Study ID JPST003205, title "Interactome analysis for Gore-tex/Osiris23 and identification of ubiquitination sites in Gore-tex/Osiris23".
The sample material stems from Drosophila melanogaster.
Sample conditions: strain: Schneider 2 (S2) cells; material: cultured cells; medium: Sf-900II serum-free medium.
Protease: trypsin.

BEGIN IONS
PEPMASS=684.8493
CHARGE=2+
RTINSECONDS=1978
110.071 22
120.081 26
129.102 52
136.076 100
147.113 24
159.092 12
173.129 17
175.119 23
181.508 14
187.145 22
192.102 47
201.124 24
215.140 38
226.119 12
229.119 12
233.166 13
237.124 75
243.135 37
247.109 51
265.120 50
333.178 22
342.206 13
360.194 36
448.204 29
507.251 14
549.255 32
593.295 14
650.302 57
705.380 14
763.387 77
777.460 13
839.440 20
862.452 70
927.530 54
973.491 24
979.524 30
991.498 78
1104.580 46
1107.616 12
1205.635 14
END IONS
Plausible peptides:
1. YTIEVLTTDADK (99%)
Modified residues: none
Calculated monoisotopic mass: 1367.6820 Da
Mass error: +1.5 ppm
Share of listed intensity explained: 74%
Bond coverage: 10 of 11
Residues the ladder does not order: A10-D11
Assignments: 147.113 (y1), 333.178 (y3), 448.204 (y4), 549.255 (y5), 650.302 (y6), 763.387 (y7), 862.452 (y8), 991.498 (y9), 1104.580 (y10), 1205.635 (y11), 265.120 (b2), 507.251 (b4), 129.102 (y1-H2O), 973.491 (y9-H2O), 247.109 (b2-H2O), 360.194 (b3-H2O), 237.124 (a2), 187.145 (internal TI-CO), 201.124 (internal EV-CO), 215.140 (internal TI), 229.119 (internal EV), 243.135 (internal IE), 342.206 (internal IEV), 136.076 (imm Y)